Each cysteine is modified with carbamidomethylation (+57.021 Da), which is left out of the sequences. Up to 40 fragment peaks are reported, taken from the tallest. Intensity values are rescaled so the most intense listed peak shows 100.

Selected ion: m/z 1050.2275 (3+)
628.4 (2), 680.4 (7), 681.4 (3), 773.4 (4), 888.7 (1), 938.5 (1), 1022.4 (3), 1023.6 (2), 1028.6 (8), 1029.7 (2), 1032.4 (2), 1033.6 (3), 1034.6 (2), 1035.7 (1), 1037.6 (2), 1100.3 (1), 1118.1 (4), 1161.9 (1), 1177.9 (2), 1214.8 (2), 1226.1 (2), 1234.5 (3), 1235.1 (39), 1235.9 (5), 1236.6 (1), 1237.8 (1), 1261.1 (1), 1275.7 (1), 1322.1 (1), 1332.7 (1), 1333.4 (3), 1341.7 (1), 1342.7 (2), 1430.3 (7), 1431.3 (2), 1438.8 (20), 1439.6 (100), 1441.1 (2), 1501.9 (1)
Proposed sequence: STTLRVDQSILTGESVSVIKHTDPVPDPR isolated at M+1
Match confidence: 40%
Alternatives: nothing close
Neutral mass: 3147.661 Da (M+1 peak)
Matched peaks: b23++ = 1235.1, b27++ = 1438.8, y6 = 680.4, b7 = 773.4, y9 = 1033.6, y6 iso1 = 681.4, y9 iso1 = 1034.6

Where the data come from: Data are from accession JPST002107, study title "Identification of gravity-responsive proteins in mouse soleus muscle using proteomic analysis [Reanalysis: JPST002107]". The sample was obtained from Mus musculus. Protein cleavage by trypsin. Instrument and fragmentation method: LTQ Orbitrap Elite, CID. Expect fragment mass errors of up to 0.5 m/z.